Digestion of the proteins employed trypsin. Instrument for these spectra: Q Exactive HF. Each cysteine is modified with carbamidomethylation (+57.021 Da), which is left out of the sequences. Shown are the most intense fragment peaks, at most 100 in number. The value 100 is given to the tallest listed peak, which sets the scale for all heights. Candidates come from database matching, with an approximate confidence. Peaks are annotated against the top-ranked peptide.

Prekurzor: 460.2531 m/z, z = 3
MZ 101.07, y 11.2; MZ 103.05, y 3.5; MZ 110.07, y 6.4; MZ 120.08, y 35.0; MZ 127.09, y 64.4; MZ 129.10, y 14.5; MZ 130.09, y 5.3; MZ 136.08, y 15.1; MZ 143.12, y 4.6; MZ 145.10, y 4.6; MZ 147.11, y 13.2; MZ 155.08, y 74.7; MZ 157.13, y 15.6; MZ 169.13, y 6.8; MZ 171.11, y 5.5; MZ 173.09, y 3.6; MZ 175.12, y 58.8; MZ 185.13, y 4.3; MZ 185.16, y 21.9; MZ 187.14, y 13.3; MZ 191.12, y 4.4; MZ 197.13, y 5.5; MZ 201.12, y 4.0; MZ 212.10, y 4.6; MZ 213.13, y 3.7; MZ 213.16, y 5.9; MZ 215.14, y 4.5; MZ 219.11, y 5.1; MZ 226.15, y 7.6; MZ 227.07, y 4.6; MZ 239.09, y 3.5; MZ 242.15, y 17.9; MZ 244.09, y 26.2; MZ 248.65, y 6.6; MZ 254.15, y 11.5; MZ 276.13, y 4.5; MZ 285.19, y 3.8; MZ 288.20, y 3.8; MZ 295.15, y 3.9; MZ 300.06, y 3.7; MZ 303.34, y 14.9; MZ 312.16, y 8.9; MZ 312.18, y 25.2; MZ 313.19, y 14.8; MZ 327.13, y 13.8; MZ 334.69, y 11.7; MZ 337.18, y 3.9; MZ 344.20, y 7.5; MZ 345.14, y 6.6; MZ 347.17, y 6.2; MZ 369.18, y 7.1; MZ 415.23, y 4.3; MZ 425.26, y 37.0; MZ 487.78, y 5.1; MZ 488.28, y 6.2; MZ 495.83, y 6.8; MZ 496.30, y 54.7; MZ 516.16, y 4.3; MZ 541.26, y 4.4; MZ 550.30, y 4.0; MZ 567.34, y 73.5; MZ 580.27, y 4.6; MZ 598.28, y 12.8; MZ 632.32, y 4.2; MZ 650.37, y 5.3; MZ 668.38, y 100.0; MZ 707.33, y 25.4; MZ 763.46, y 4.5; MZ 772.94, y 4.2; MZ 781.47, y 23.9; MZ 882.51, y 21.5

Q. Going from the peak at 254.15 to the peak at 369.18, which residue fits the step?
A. The gap comes to 115.03. The residue that fits is aspartate (D), residue mass 115.03.

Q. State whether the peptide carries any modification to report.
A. No, none.

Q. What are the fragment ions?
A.
175.12 → y1+
312.18 → y2+
425.26 → y3+
213.13 → y3++
496.30 → y4+
248.65 → y4++
567.34 → y5+
668.38 → y6+
334.69 → y6++
781.47 → y7+
882.51 → y8+
155.08 → b2+
254.15 → b3+
369.18 → b4+
598.28 → b6+
295.15 → y2-NH3+
550.30 → y5-NH3+
650.37 → y6-H2O+
763.46 → y7-H2O+
580.27 → b6-H2O+
127.09 → a2+
226.15 → a3+
145.10 → internal-TA-CO
157.13 → internal-AI-CO
169.13 → internal-PV-CO
173.09 → internal-TA
185.13 → internal-AI
187.14 → internal-TL-CO
197.13 → internal-PV
215.14 → internal-TL
244.09 → internal-DQ
312.16 → internal-PVD
327.13 → internal-DQT-H2O
345.14 → internal-DQT
541.26 → internal-PVDQT
101.07 → Imm-Q
110.07 → Imm-H

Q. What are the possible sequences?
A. GPVDQTLTAAIHR (very high, 99%)